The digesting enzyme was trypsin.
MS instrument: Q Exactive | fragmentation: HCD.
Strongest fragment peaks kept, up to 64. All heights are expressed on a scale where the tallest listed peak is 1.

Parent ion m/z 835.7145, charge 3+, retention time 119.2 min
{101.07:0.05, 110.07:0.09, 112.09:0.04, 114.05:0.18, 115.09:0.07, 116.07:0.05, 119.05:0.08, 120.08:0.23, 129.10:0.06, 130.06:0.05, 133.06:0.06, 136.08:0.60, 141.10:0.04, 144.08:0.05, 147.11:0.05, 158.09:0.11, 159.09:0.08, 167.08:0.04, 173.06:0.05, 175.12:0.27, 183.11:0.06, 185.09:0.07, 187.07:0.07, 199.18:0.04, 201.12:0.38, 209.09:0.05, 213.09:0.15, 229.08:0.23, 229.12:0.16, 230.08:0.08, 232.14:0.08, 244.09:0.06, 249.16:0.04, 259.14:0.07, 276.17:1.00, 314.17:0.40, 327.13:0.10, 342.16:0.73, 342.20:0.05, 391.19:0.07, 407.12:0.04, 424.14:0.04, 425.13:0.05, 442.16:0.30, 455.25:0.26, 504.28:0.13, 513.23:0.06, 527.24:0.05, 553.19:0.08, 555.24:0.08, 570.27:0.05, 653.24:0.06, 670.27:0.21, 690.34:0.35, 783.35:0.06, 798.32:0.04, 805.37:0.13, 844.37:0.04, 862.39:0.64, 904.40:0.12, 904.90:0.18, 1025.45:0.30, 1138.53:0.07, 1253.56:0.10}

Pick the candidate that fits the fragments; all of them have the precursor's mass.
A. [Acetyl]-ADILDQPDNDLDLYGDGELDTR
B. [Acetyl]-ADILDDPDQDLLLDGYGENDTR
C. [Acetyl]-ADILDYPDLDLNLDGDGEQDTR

[Acetyl]-ADILDQPDNDLDLYGDGELDTR, listed as A.

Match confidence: secure
Identified fragments:
* 101.07 = imm(Q)
* 112.09 = imm(R-NH3)
* 114.05 = b(1)
* 136.08 = imm(Y)
* 158.09 = y(1)-NH3
* 173.06 = internal-GD
* 175.12 = y(1)
* 185.09 = internal-PD-CO
* 187.07 = internal-GE
* 201.12 = internal-DI-CO
* 213.09 = internal-PD
* 229.08 = b(2)
* 229.12 = internal-DI
* 230.08 = internal-DN
* 244.09 = internal-DQ
* 259.14 = y(2)-NH3
* 276.17 = y(2)
* 314.17 = a(3)
* 327.13 = internal-PDN
* 342.16 = b(3)
* 342.20 = internal-DIL
* 391.19 = y(3)
* 442.16 = internal-PDND
* 455.25 = b(4)
* 504.28 = y(4)
* 513.23 = y(9)^2+
* 555.24 = internal-PDNDL
* 570.27 = b(5)
* 670.27 = internal-PDNDLD
* 690.34 = y(6)
* 805.37 = y(7)
* 844.37 = y(8)-H2O
* 862.39 = y(8)
* 904.40 = y(16)^2+
* 904.90 = y(16)^2+ isotope
* 1025.45 = y(9)
* 1138.53 = y(10)
* 1253.56 = y(11)